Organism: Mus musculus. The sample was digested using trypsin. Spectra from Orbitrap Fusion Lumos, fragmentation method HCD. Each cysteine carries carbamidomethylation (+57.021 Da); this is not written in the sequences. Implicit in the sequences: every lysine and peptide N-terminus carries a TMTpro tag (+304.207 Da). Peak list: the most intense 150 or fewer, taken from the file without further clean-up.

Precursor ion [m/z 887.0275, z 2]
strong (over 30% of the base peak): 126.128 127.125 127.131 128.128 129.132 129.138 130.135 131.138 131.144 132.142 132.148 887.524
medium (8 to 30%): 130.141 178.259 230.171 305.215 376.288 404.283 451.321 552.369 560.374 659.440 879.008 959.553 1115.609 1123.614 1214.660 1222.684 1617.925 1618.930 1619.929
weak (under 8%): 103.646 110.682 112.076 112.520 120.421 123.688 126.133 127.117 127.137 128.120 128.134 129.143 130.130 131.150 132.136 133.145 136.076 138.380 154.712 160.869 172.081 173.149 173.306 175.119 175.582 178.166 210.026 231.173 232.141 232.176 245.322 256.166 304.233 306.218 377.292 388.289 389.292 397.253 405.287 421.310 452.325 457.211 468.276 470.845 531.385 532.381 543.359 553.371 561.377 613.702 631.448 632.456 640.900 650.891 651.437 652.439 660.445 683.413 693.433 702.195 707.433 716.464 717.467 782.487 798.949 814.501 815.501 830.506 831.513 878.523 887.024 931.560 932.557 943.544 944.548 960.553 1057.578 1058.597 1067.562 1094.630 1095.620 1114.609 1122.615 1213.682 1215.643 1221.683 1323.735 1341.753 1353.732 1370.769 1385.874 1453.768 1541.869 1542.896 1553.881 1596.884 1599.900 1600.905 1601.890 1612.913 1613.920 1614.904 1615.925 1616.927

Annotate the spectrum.
126.13 = reporter; 126.13 = reporter; 127.13 = reporter; 127.13 = reporter; 127.14 = reporter; 128.13 = reporter; 128.13 = reporter; 129.13 = reporter; 129.14 = reporter; 129.14 = reporter; 130.13 = reporter; 130.14 = reporter; 130.14 = reporter; 131.14 = reporter; 131.14 = reporter; 131.15 = reporter; 132.14 = reporter; 132.14 = reporter; 132.15 = reporter; 133.15 = reporter; 136.08 = immonium Y; 305.22 = tag ion; 306.22 = tag ion isotope; 376.29 = a1; 377.29 = a1 isotope; 404.28 = b1; 405.29 = b1 isotope; 451.32 = y1; 452.33 = y1 isotope; 532.38 = a2; 543.36 = b2-NH3; 552.37 = y2; 553.37 = y2 isotope; 560.37 = b2; 561.38 = b2 isotope; 631.45 = a3; 632.46 = a3 isotope; 651.44 = y3; 652.44 = y3 isotope; 659.44 = b3; 660.45 = b3 isotope; 716.46 = b4; 717.47 = b4 isotope; 814.50 = y4; 815.50 = y4 isotope; 830.51 = b5; 831.51 = b5 isotope; 878.52 = prec-NH3 2+; 887.02 = prec 2+; 931.56 = a6; 943.54 = y5; 944.55 = y5 isotope; 959.55 = b6; 960.55 = b6 isotope; 1057.58 = y6; 1094.63 = a7; 1114.61 = y7; 1122.62 = b7; 1213.68 = y8; 1221.68 = b8

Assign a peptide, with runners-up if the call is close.
VRVGNEYVTK
Certainty: 0.99